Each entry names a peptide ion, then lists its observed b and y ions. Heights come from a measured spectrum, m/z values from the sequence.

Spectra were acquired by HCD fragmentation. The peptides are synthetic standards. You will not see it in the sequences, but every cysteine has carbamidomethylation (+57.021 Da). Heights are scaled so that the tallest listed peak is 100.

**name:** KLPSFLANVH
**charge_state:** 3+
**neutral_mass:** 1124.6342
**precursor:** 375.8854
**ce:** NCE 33
       mz intensity       ion
=============================
 156.0768       100        y1
 242.1863         4        b2
 255.1452        17        y2
 277.1583         2      y5^2
 369.1881        10        y3
 426.2711         8        b4
 440.2252        35        y4
 553.3093         6        y5
 573.3395         8        b5
END

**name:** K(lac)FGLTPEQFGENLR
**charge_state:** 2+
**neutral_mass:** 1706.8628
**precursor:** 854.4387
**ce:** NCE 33
       mz intensity       ion
=============================
 175.1190        86        y1
 288.2030        29        y2
 348.1918        24        b2
 405.2133        57        b3
 487.2531         8      b8^2
 545.2698         9      y9^2
 863.4370        11        y7
1089.5323       100        y9
1190.5801        28       y10
1360.6855        31       y12
END

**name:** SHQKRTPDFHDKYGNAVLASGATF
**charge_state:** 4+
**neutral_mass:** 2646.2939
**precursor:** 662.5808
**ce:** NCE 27
       mz intensity       ion
=============================
 166.0863       100        y1
 225.0982        10        b2
 267.1339        80        y2
 475.7438        10      b8^2
 493.2480         2     b12^3
 547.6025         2     b13^3
 549.2780         2      b9^2
 566.6143         1     y16^3
 604.6239         2     b15^3
 617.8074         6     b10^2
 628.3030        10     b16^3
 637.3075         2     y18^3
 661.3257        22     b17^3
 666.3457         4        y7
 670.9901         2     y19^3
 675.3209         9     b11^2
 699.0204        20     b18^3
 722.6995        24     b19^3
 723.0237        30     y20^3
 739.3684         1     b12^2
 751.7101        12     b20^3
 765.7220         6     y21^3
 770.7173        43     b21^3
 794.3964        39     b22^3
 808.4083         2     y22^3
 828.0789        12     b23^3
 906.4323         2     b15^2
 941.9508         2     b16^2
 950.4802         5        b8
 991.4850         8     b17^2
1048.0270         5     b18^2
1083.5457         5     b19^2
1084.0320         4     y20^2
1155.5724         2     b21^2
1191.0909         2     b22^2
END

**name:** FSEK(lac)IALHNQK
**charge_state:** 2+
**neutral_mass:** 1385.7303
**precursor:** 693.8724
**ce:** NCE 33
       mz intensity       ion
=============================
 147.1128        23        y1
 235.1077        10        b2
 389.2143        45        y3
 512.3009        16      y8^2
 526.2732        53        y4
 564.2664        27        b4
 576.8222        13      y9^2
 639.3573        45        y5
 710.3944       100        y6
 823.4785        85        y7
 998.5306        10        b8
1023.5945        31        y8
1152.6372        17        y9
1239.6692        14       y10
END

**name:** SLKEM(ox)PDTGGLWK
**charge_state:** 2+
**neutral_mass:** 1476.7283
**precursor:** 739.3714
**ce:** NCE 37
       mz intensity       ion
=============================
 147.1128        39        y1
 201.1234        10        b2
 329.2183         9        b3
 333.1921        61        y2
 446.2762         9        y3
 458.2609        46        b4
 503.2976        12        y4
 560.3191        16        y5
 605.2963        13        b5
 639.3134        19     y11^2
 661.3668        58        y6
 776.3937        10        y7
 817.3760         3        b7
 873.4465       100        y8
1020.4819        13        y9
1032.4667         4       b10
1145.5507         3       b11
1149.5245        14       y10
1277.6195         6       y11
END

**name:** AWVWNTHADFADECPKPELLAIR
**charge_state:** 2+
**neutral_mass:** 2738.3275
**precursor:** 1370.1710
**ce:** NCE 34
       mz intensity       ion
=============================
 175.1190        57        y1
 258.1237        93        b2
 288.2030        13        y2
 357.1921        43        b3
 359.2401        16        y3
 543.2714        18        b4
 585.4083        34        y5
 758.3621        19        b6
 811.5036       100        y7
 895.4210        23        b7
 966.4581        15        b8
 991.4937        30     y17^2
1036.6514        62        y9
1042.0175        24     y18^2
1081.4850        27        b9
1099.0389        18     y19^2
1192.0786        28     y20^2
1196.6820        44       y10
1241.6128        20     y21^2
1325.7246        81       y11
1414.6174        21       b12
1440.7516        15       y12
1511.7887        28       y13
1658.8571        53       y14
1773.8840        35       y15
1844.9211        41       y16
1981.9800        18       y17
END

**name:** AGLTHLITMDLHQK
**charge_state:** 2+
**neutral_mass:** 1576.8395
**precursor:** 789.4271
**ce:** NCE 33
       mz intensity       ion
=============================
 129.0659         6        b2
 147.1128        17        y1
 242.1499        18        b3
 275.1714        31        y2
 343.1976        11        b4
 412.2303        48        y3
 480.2565        72        b5
 525.3143        48        y4
 593.3406        89        b6
 618.3319        23     y10^2
 640.3413        10        y5
 652.3450        13     b12^2
 668.8557        10     y11^2
 706.4246        28        b7
 716.3743        12     b13^2
 807.4723        11        b8
 872.4294        50        y7
 985.5135       100        y8
1053.5398        54       b10
1098.5975        50        y9
1166.6238        26       b11
1235.6565        28       y10
END

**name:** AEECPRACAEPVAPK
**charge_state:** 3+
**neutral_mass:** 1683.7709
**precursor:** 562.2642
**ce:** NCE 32
       mz intensity       ion
=============================
 147.1128        11        y1
 201.0870        54        b2
 244.1656        86        y2
 256.1656         5      y5^2
 315.2027        25        y3
 330.1296         8        b3
 414.2711         2        y4
 487.6946         3      b8^2
 490.1602         1        b4
 511.3239        27        y5
 549.7899         3     y10^2
 598.3162        58     y11^2
 636.2608         1     b11^2
 640.3665         2        y6
 678.3315        39     y12^2
 711.4036         3        y7
 742.8528       100     y13^2
 807.3741        17     y14^2
 942.4713         1        y9
 974.3818        11        b8
1174.4615         2       b10
1370.5828         3       b12
END